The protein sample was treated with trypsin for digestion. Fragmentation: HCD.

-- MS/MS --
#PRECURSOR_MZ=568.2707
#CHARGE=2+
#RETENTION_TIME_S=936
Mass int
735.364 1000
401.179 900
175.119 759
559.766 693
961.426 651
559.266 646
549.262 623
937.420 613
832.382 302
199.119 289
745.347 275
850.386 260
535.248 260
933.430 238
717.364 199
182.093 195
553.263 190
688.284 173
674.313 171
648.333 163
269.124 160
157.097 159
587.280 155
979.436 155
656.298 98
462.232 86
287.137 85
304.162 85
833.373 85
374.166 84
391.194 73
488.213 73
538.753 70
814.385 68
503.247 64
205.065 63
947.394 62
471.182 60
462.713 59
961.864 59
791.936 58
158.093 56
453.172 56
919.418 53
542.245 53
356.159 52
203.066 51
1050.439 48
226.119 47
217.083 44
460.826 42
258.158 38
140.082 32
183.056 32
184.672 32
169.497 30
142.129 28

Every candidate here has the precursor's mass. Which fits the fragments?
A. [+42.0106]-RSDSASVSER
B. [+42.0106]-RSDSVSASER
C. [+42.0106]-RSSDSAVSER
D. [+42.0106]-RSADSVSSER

Candidate B.

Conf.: almost certain
Fragment assignments: 175.119: y1 | 304.162: y2 | 391.194: y3 | 462.232: y4 | 549.262: y5 | 648.333: y6 | 735.364: y7 | 850.386: y8 | 937.420: y9 | 199.119: b1 | 401.179: b3 | 488.213: b4 | 587.280: b5 | 674.313: b6 | 745.347: b7 | 832.382: b8 | 961.426: b9 | 158.093: y1-NH3 | 287.137: y2-NH3 | 374.166: y3-NH3 | 833.373: y8-NH3 | 919.418: y9-H2O | 269.124: b2-NH3 | 471.182: b4-NH3 | 656.298: b6-H2O | 258.158: a2 | 933.430: a9 | 559.266: p-H2O++ | 203.066: int(SD) | 217.083: int(SE) | 559.766: p-H2O++ 13C